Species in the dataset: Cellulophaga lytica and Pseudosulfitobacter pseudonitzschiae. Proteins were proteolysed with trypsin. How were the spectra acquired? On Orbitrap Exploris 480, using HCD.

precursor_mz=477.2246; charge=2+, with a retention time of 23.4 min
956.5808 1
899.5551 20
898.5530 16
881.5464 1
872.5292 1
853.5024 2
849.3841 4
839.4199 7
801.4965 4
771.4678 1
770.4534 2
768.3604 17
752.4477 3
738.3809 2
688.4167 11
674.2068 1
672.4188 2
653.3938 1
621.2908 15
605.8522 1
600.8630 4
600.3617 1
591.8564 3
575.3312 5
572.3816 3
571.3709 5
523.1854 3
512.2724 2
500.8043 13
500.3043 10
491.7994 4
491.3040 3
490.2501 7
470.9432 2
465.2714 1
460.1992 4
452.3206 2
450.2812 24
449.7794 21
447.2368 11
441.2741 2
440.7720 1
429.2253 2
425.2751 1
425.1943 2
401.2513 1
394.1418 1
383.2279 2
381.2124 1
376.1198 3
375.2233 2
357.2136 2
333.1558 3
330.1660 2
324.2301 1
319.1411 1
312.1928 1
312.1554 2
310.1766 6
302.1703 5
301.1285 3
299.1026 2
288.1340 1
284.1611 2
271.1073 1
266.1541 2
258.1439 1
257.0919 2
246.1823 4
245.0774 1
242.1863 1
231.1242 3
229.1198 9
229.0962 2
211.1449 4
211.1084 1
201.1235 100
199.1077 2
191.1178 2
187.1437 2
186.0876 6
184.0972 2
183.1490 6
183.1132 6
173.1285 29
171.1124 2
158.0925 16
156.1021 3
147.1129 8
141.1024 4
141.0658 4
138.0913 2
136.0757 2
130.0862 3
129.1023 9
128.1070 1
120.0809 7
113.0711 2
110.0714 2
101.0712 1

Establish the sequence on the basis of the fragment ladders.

The precursor ion at m/z 477.2246 carries charge 2+, so its neutral mass is 952.435 Da.

We read the y series from the C-terminus, starting from water plus a proton (19.018):
y1 147.1129: +128.0951 = K
y2 246.1823: +99.0694 = V
y3 375.2233: +129.0410 = E
y4 490.2501: +115.0268 = D
y5 621.2908: +131.0407 = M
y6 768.3604: +147.0696 = F
Subtracting the last y ion from MH+: 185.08 = possibly A + N, or G + Q

The b series goes from the N-terminus, and its starting value is a proton (1.007):
b2 186.0876: +185.0803 = possibly A + N, or G + Q
b3 333.1558: +147.0682 = F

Reading, N- to C-terminus: {185.0803}FMDEVK (unresolved stretches are given as masses).

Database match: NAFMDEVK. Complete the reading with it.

Gap 185.0803 -> NA (185.080)
Peptide mass: 952.432 Da (calculated).

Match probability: 99%
Peak labels:
  120.0809 immonium F
  129.1023 y1-H2O
  130.0862 y1-NH3
  147.1129 y1
  158.0925 a2
  186.0876 b2
  246.1823 y2
  333.1558 b3
  357.2136 y3-H2O
  375.2233 y3
  490.2501 y4
  621.2908 y5
  768.3604 y6